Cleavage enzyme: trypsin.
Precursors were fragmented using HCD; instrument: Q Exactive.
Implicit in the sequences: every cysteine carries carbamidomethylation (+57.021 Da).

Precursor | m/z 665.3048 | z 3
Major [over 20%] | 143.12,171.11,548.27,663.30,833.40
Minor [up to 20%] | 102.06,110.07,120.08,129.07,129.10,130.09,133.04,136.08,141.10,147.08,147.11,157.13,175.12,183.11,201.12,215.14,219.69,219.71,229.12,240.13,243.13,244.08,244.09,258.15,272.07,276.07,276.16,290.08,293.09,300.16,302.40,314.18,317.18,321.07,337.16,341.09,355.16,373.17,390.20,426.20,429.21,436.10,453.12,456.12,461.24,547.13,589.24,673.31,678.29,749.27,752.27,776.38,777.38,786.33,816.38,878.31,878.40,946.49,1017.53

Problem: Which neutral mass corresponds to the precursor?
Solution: 1992.893 Da, i.e. (m/z − 1.00728) × 3.

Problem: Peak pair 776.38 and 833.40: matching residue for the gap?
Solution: Between the peaks lies a gap of 57.02, matching glycine (G), for which the residue mass is 57.02.

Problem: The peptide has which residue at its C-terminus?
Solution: Lysine, i.e. K.

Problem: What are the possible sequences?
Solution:
1. AVECCDK[GG]ALGLDSANEK: very high

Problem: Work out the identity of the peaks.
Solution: 102.06 = immonium E, 129.10 = y1-H2O, 130.09 = y1-NH3, 133.04 = immonium C(cam), 143.12 = a2, 147.11 = y1, 171.11 = b2, 201.12 = VE-CO internal, 229.12 = VE internal, 244.09 = NE internal, 258.15 = y2-H2O, 272.07 = EC-H2O internal, 276.07 = CD internal, 276.16 = y2, 290.08 = EC internal, 300.16 = b3, 314.18 = K[GG]A internal, 321.07 = CC internal, 373.17 = y3-NH3, 390.20 = y3, 429.21 = DK[GG]A internal, 436.10 = CCD internal, 461.24 = y4, 548.27 = y5, 589.24 = CDK[GG]A internal, 663.30 = y6, 776.38 = y7, 816.38 = y8-NH3, 833.40 = y8, 946.49 = y9, 1017.53 = y10

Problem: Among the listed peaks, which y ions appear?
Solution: y1, y2, y3, y4, y5, y6, y7, y8, y9 and y10.

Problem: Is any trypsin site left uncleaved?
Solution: No site was missed.